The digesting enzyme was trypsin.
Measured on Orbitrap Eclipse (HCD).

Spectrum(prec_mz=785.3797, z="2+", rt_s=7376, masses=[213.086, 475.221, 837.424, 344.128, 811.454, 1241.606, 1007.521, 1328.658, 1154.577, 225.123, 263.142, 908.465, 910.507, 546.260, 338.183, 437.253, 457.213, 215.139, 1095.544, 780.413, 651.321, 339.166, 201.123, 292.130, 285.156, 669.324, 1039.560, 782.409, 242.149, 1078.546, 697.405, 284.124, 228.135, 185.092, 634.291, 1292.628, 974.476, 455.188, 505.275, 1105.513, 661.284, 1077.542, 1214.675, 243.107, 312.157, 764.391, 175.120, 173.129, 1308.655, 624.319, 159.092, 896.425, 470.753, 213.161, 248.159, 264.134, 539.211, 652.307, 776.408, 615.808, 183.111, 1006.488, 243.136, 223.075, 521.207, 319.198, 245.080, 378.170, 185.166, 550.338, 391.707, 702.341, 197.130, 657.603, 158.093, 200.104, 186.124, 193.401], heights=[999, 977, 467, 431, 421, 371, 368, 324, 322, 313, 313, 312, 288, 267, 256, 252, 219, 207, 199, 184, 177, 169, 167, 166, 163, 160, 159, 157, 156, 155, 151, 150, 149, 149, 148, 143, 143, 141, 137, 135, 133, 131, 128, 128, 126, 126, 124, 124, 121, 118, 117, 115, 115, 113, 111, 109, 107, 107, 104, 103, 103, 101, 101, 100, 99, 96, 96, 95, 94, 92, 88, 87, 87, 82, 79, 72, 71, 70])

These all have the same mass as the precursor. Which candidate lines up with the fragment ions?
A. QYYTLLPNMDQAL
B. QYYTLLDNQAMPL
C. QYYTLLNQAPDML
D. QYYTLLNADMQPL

QYYTLLNQAPDML, candidate C. Matching b and y ions: 4 for A, 4 for B, 9 for C and 4 for D.

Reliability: very strong, 99%
Fragment annotation: y2 (263.142), a2 (264.134), int APD (284.124), b2 (292.130), int PDM (344.128), y3 (378.170), b3 (455.188), y4-H2O (457.213), y4 (475.221), b4-NH3 (539.211), y5 (546.260), b5-H2O (651.321), b5-NH3 (652.307), b5 (669.324), b6-H2O (764.391), b6 (782.409), b8-H2O (1006.488), b9-H2O (1077.542), b9-H2O iso1 (1078.546), b9 (1095.544)